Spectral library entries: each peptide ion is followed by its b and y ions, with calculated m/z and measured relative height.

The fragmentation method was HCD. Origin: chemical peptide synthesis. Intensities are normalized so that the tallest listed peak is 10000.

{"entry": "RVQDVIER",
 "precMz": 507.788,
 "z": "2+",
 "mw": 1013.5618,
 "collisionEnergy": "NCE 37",
 "mass_to_charge": [175.1190,256.1768,304.1616,384.2354,417.2456,499.2623,516.3140,598.3307,631.3409,711.4148,759.3995,840.4574,858.4680],
 "abundance": [5000,200,300,300,300,10000,3501,2400,600,1400,1200,1400,1600],
 "ion": ["y1","b2","y2","b3","y3","b4","y4","b5","y5","b6","y6","b7","y7"]}

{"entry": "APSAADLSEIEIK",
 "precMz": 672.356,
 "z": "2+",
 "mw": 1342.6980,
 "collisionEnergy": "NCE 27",
 "mass_to_charge": [147.1128,169.0972,256.1292,260.1969,327.1663,389.2395,398.2034,502.3235,513.2303,626.3144,631.3661,636.8377,718.3981,831.4822,842.3890,946.5092,955.4731,1017.5463,1084.5157,1088.5834,1175.6154,1197.5997],
 "abundance": [909,2273,2273,1818,2273,909,1364,909,909,682,682,10000,3181,2046,454,4546,454,4773,909,2500,5454,227],
 "ion": ["y1","b2","b3","y2","b4","y3","b5","y4","b6","b7","y5","y12^2","y6","y7","b9","y8","b10","y9","b11","y10","y11","b12"]}

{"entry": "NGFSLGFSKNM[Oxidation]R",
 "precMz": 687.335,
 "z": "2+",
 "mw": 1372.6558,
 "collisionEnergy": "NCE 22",
 "mass_to_charge": [175.1190,319.1401,406.1721,436.1973,519.2562,528.2687,564.2922,601.8030,630.3137,651.3243,798.3927,855.4141,968.4982,1055.5303],
 "abundance": [649,4285,779,2467,909,4155,779,3506,4285,3896,1428,10000,2986,6753],
 "ion": ["y1","b3","b4","y3","b5","y9^2","y4","y10^2","y11^2","y5","y6","y7","y8","y9"]}

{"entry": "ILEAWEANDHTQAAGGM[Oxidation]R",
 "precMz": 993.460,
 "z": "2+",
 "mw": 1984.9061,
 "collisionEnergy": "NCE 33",
 "mass_to_charge": [175.1190,227.1754,356.2180,427.2551,436.1973,507.2344,578.2715,613.3344,687.2968,706.3301,742.3770,780.3364,807.3777,813.4141,815.8550,944.4366,1042.4840,1059.4636,1173.5066,1179.5430,1244.5437,1280.5906,1373.5863,1550.7234,1559.6655],
 "abundance": [3708,10000,8877,6294,3708,4270,2360,2922,2472,2810,2698,4832,5059,2135,6631,7080,1573,2698,5396,2585,5957,2247,6519,1798,2585],
 "ion": ["y1","b2","b3","b4","y4","y5","y6","b5","y13^2","y7","b6","y14^2","y8","b7","y15^2","y9","b9","y10","y11","b10","y12","b11","y13","b14","y14"]}

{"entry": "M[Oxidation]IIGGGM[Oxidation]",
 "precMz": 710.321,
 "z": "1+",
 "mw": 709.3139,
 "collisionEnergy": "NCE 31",
 "mass_to_charge": [166.0532,223.0747,261.1267,280.0962,337.1176,374.2108,450.2017,488.2537,545.2752],
 "abundance": [3301,5498,7998,3301,9800,10000,8901,900,700],
 "ion": ["y1","y2","b2","y3","y4","b3","y5","b5","b6"]}

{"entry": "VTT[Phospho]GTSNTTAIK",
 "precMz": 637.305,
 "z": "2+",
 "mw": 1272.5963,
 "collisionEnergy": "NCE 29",
 "mass_to_charge": [147.1128,201.1234,260.1969,331.2340,382.1374,418.2296,432.2816,533.3293,540.2065,647.3723,734.4043,835.4520,892.4734,1073.4874,1174.5352],
 "abundance": [4800,6499,3401,1801,1300,400,1600,1500,600,2200,7300,4399,10000,3101,600],
 "ion": ["y1","b2","y2","y3","b3","y8^2","y4","y5","b5","y6","y7","y8","y9","y10","y11"]}

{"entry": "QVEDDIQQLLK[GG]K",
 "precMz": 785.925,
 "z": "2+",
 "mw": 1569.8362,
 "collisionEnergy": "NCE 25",
 "mass_to_charge": [147.1128,228.1343,357.1768,389.2507,472.2038,502.3347,587.2308,607.8406,615.4188,672.3619,700.3148,712.8726,721.8961,743.4774,828.3734,871.5359,984.6201,1069.5160,1099.6470,1182.6001,1214.6740,1343.7166,1424.7380],
 "abundance": [3799,3899,1400,6099,600,5400,1400,1500,3501,4500,1500,1500,1300,3601,1200,7500,2900,1300,2900,800,4199,10000,700],
 "ion": ["y1","b2","b3","y2","b4","y3","b5","y9^2","y4","y10^2","b6","b11^2","y11^2","y5","b7","y6","y7","b9","y8","b10","y9","y10","b11"]}

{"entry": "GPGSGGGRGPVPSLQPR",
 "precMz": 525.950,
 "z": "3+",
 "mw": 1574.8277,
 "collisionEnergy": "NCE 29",
 "mass_to_charge": [155.0815,212.1030,299.1350,349.2032,390.6910,440.2252,513.3143,582.3358,600.3464,610.8466,639.3573,682.8733,697.3992,711.3840,879.4431],
 "abundance": [1200,600,400,1300,100,700,200,200,400,1100,4900,2800,2000,10000,600],
 "ion": ["b2","b3","b4","y6^2","b10^2","b11^2","y4","y11^2","y5","y12^2","y13^2","y14^2","y6","y15^2","b11"]}

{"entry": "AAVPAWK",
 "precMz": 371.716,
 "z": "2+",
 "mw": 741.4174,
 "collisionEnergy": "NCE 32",
 "mass_to_charge": [143.0815,147.1128,242.1499,251.1446,333.1921,404.2292,501.2820,600.3504,671.3875],
 "abundance": [4199,1600,400,2700,6802,2500,10000,1300,300],
 "ion": ["b2","y1","b3","y4^2","y2","y3","y4","y5","y6"]}

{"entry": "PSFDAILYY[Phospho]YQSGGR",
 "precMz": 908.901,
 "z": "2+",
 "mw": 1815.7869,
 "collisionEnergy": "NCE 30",
 "mass_to_charge": [175.1190,185.0921,232.1404,289.1619,332.1605,376.1939,447.1874,504.2525,518.2245,593.7501,631.3086,667.3158,744.3926,910.3455,1073.4088,1186.4929,1299.5769,1370.6140,1485.6410,1632.7094,1719.7415],
 "abundance": [500,1400,100,400,200,1000,3101,400,3601,200,1700,1200,600,2800,6899,10000,2900,1700,1000,400,200],
 "ion": ["y1","b2","y2","y3","b3","y4","b4","y5","b5","y9^2","b6","y6","b7","y7","y8","y9","y10","y11","y12","y13","y14"]}

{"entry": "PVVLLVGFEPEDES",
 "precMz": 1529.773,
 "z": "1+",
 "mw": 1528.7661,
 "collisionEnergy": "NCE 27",
 "mass_to_charge": [197.1284,296.1969,409.2809,522.3650,576.2148,621.4334,678.4549,705.2574,825.5233,909.3472,954.5659,1008.4156,1121.4998,1424.7307],
 "abundance": [1400,4099,5801,10000,6099,6401,3401,900,3101,600,7500,1100,600,700],
 "ion": ["b2","b3","b4","b5","y5","b6","b7","y6","b8","y8","b9","y9","y10","b13"]}

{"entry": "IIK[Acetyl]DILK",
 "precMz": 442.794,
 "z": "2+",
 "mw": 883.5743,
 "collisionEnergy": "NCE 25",
 "mass_to_charge": [147.1128,227.1754,260.1969,329.7103,373.2809,386.2524,397.2809,488.3079,512.3079,625.3920,658.4134,738.4760,771.4975],
 "abundance": [600,1600,300,100,300,1300,200,600,800,500,10000,100,4099],
 "ion": ["y1","b2","y2","y5^2","y3","y6^2","b3","y4","b4","b5","y5","b6","y6"]}

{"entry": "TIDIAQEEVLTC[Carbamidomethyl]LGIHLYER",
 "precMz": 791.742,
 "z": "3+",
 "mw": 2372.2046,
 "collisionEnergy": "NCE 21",
 "mass_to_charge": [175.1190,215.1390,330.1660,443.2500,444.2403,514.2871,631.3215,642.3457,687.8635,717.3679,737.3978,771.3883,801.9191,866.4404,930.4697,965.9882,1022.5302,1080.0437],
 "abundance": [196,3333,2354,980,392,588,196,392,392,392,392,196,784,1372,2157,4707,1569,10000],
 "ion": ["y1","b2","b3","b4","y7^2","b5","y10^2","b6","y11^2","y5","y12^2","b7","y13^2","y14^2","y15^2","y16^2","y17^2","y18^2"]}